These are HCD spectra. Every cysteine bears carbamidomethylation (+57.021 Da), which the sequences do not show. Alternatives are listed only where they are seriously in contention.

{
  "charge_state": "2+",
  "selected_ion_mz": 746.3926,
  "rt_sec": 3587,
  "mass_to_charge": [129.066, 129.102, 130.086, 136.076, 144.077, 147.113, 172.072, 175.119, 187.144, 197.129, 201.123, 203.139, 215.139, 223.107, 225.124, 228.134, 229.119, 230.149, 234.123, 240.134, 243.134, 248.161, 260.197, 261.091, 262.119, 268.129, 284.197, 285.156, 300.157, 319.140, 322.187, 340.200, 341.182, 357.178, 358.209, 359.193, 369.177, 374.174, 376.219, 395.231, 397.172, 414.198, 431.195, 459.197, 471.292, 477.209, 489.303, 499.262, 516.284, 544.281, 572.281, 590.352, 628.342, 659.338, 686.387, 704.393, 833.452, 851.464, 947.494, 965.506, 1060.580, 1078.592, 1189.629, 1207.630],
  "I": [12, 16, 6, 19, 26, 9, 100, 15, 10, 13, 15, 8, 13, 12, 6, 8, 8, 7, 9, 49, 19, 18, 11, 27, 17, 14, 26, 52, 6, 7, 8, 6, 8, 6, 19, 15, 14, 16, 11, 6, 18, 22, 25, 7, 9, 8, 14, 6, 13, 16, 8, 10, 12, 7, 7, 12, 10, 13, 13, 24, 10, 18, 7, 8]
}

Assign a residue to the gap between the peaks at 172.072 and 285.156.
Gap: 113.084 | Match: leucine or isoleucine (L/I) | Residue mass: 113.084

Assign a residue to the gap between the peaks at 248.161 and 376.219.
They sit 128.058 apart, and that matches glutamine (Q) (residue mass 128.059).

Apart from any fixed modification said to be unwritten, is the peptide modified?
Yes, the peptide is modified: carbamylation on the N-terminus.

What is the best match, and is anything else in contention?
[+43.0058]-QLEINFNTLQTK
Estimated confidence: 0.99

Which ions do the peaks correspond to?
147.113 is y(1), 248.161 is y(2), 376.219 is y(3), 489.303 is y(4), 590.352 is y(5), 704.393 is y(6), 851.464 is y(7), 965.506 is y(8), 1078.592 is y(9), 1207.630 is y(10), 172.072 is b(1), 285.156 is b(2), 414.198 is b(3), 129.102 is y(1)-H2O, 130.086 is y(1)-NH3, 230.149 is y(2)-H2O, 358.209 is y(3)-H2O, 359.193 is y(3)-NH3, 471.292 is y(4)-H2O, 686.387 is y(6)-H2O, 833.452 is y(7)-H2O, 947.494 is y(8)-H2O, 1060.580 is y(9)-H2O, 1189.629 is y(10)-H2O, 268.129 is b(2)-NH3, 397.172 is b(3)-NH3, 144.077 is a(1), 187.144 is int(TL-CO), 197.129 is int(TL-H2O), 215.139 is int(TL), 225.124 is int(LE-H2O), 228.134 is int(IN), 234.123 is int(NF-CO), 243.134 is int(LE), 262.119 is int(NF), 357.178 is int(EIN), 477.209 is int(NFNT)

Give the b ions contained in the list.
b1, b2 and b3.

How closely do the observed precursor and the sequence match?
Using the theoretical m/z of 746.3937, one obtains an error of -1.5 ppm.